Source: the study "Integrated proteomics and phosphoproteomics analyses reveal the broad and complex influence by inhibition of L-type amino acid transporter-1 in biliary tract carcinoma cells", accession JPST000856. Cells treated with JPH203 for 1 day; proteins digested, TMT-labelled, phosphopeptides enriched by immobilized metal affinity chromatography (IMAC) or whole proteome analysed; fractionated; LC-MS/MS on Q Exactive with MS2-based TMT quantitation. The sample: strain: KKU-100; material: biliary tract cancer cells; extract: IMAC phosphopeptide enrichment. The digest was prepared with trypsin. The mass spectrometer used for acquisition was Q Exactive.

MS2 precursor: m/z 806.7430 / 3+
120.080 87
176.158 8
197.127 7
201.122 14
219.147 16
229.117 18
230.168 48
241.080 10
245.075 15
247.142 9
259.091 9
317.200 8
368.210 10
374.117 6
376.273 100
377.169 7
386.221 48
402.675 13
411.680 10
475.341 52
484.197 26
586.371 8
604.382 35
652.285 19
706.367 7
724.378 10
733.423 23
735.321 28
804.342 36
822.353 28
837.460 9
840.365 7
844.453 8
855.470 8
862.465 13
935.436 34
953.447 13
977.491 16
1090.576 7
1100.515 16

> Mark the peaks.
y1 +K[TMT6plex]	376.273
y2 +V	475.341
y3 +E	604.382
y4 +E	733.423
y5 +E	862.465
y6 +D	977.491
y7 +L	1090.576
b1 +[TMT6plex]-S	317.200
b2 +S[Phospho]	484.197
b4 +PA	652.285
b6 +TS	840.365
b7 +L	953.447
b8 +F	1100.515
y3-H2O	586.371
y5-H2O	844.453
y10-H2O^2+	724.378
b2-H3PO4	386.221
b5-H2O	735.321
b6-H2O	822.353
b7-H3PO4	855.470
b7-H2O	935.436
internal SL	201.122
internal FV-CO	219.147
internal VE	229.117
internal EE-H2O	241.080
internal DE	245.075
internal FV	247.142
internal EE	259.091
internal DEE	374.117
F immonium	120.080
whole tag	230.168

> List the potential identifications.
[TMT6plex]-SS[Phospho]PATSLFVELDEEEVK[TMT6plex]
P(correct): 99%

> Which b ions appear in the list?
b1, b2, b4, b6, b7 and b8.

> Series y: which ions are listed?
y1, y2, y3, y4, y5, y6 and y7.